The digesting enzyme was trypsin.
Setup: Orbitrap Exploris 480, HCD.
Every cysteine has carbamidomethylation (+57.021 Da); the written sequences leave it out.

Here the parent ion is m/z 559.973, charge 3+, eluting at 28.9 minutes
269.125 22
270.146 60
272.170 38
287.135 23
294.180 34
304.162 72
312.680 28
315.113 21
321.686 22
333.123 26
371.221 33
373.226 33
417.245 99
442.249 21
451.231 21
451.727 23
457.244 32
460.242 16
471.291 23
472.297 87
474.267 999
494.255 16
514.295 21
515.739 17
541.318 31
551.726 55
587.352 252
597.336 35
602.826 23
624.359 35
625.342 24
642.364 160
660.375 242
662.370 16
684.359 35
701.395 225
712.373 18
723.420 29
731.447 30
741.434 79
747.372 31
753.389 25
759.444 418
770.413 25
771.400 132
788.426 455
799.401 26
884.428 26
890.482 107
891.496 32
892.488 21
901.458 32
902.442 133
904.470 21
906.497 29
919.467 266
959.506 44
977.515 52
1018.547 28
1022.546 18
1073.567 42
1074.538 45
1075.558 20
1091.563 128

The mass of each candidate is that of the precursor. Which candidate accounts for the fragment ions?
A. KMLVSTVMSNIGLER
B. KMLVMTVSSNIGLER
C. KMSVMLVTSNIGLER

A
The counts of b and y ions that match are 17 for A, 14 for B and 11 for C.

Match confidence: confident
Ions assigned: 287.14 [y2-NH3], 294.18 [y5^2], 304.16 [y2], 315.11 [int MSN-H2O], 321.69 [b6-H2O^2], 333.12 [int MSN], 371.22 [b7-H2O^2], 373.23 [b3], 417.25 [y3], 451.23 [y8-H2O^2], 451.73 [y8-NH3^2], 457.24 [y4-NH3], 460.24 [y8^2], 472.30 [b4], 474.27 [y4], 541.32 [b5-H2O], 587.35 [y5], 602.83 [b11^2], 642.36 [b6-H2O], 660.38 [b6], 701.40 [y6], 731.45 [a7], 741.43 [b7-H2O], 759.44 [b7], 770.41 [y7-H2O], 771.40 [y7-NH3], 788.43 [y7], 890.48 [b8], 901.46 [y8-H2O], 902.44 [y8-NH3], 919.47 [y8], 959.51 [b9-H2O], 977.52 [b9], 1074.54 [b10-NH3], 1091.56 [b10]